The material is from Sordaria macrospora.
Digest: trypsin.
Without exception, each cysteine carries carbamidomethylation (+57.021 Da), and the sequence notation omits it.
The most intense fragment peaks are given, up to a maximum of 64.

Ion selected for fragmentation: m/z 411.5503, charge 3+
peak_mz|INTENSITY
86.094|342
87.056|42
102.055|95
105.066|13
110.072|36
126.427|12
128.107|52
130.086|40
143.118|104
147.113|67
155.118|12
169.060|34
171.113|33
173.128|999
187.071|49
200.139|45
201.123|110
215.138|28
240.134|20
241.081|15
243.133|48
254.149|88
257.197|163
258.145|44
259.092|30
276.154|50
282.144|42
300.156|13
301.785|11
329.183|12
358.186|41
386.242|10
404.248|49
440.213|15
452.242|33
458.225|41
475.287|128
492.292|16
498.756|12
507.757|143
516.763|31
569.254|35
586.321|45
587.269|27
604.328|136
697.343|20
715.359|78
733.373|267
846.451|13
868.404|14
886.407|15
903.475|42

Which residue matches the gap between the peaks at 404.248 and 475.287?
The residue mass of alanine (A) is 71.037, which matches the gap of 71.039.

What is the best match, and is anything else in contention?
SIEGIEEAKEK
Assignment confidence: 0.99
Not ruled out: none

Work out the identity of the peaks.
86.094: imm. L/I; 102.055: imm. E; 130.086: y(1)-NH3; 143.118: internal GI-CO; 147.113: y(1); 169.060: internal EG-H2O; 171.113: internal GI; 173.128: a(2); 187.071: internal EG; 200.139: internal AK; 201.123: b(2); 215.138: internal IE-CO; 241.081: internal EE-H2O; 243.133: internal IE; 258.145: y(2)-H2O; 259.092: internal EE; 276.154: y(2); 282.144: internal IEG-H2O; 300.156: internal IEG; 329.183: internal EAK; 358.186: y(6)-H2O 2+; 386.242: y(3)-H2O; 404.248: y(3); 452.242: y(8) 2+; 458.225: internal EEAK; 475.287: y(4); 507.757: y(9)-H2O 2+; 516.763: y(9) 2+; 586.321: y(5)-H2O; 604.328: y(5); 715.359: y(6)-H2O; 733.373: y(6); 846.451: y(7); 903.475: y(8)

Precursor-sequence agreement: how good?
A theoretical m/z of 411.5505 puts the error at -0.4 ppm.

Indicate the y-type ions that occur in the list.
y1, y2, y3, y4, y5, y6, y7, y8 and y9.

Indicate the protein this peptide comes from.
Spo76 protein (SPO76, Q9UVY6), residues 985 to 995.